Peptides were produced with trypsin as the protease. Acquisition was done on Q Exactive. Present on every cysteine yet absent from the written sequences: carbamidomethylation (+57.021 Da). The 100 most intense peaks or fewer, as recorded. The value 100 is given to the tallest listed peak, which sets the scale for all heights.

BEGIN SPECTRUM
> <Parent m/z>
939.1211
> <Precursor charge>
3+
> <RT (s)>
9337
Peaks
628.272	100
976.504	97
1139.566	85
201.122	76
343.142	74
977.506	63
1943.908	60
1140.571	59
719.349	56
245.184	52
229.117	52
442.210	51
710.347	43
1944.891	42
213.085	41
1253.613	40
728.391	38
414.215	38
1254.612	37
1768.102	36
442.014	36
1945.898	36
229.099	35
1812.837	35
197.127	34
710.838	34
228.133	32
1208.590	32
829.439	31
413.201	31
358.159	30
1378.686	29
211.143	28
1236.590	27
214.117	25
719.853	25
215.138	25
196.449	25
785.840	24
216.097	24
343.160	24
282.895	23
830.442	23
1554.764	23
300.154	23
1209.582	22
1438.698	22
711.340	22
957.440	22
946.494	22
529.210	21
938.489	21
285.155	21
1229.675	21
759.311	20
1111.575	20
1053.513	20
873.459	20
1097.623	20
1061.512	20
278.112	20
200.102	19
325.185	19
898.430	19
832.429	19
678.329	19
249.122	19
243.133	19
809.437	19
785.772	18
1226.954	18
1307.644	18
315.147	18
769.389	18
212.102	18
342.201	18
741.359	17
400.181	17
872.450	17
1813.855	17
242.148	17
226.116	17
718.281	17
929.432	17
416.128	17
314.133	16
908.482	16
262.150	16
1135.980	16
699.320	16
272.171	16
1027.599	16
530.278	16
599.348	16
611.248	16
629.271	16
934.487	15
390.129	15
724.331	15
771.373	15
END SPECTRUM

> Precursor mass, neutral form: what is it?
First m/z − 1.00728, then × 3: 2814.341 Da.

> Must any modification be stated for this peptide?
No, there is none to report.

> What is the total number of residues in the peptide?
Its length is 24 residues.

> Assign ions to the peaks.
245.184 = y2; 872.450 = y8; 215.138 = b2; 599.348 = b5; 728.391 = b6; 829.439 = b7; 976.504 = b8; 1139.566 = b9; 1253.613 = b10; 1554.764 = b13; 1812.837 = b15; 1943.908 = b16; 342.201 = y3-H2O; 197.127 = b2-H2O; 1236.590 = b10-NH3; 1438.698 = b12-NH3; 719.349 = b12-H2O 2+; 769.389 = b13-NH3 2+; 898.430 = b15-NH3 2+; 1111.575 = a9; 285.155 = internal-NVA; 300.154 = internal-ADL; 343.142 = internal-PMN; 358.159 = internal-DIE; 390.129 = internal-EEM; 400.181 = internal-NVAD; 442.210 = internal-PMNV; 628.272 = internal-PMNVAD; 629.271 = internal-PMNVAD 13C; 719.853 = b12-H2O 2+ 13C; 830.442 = b7 13C; 977.506 = b8 13C; 1140.571 = b9 13C; 1254.612 = b10 13C; 1813.855 = b15 13C

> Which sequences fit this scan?
#1 TLRDIETFYNTTVEEMPMNVADLL, 99%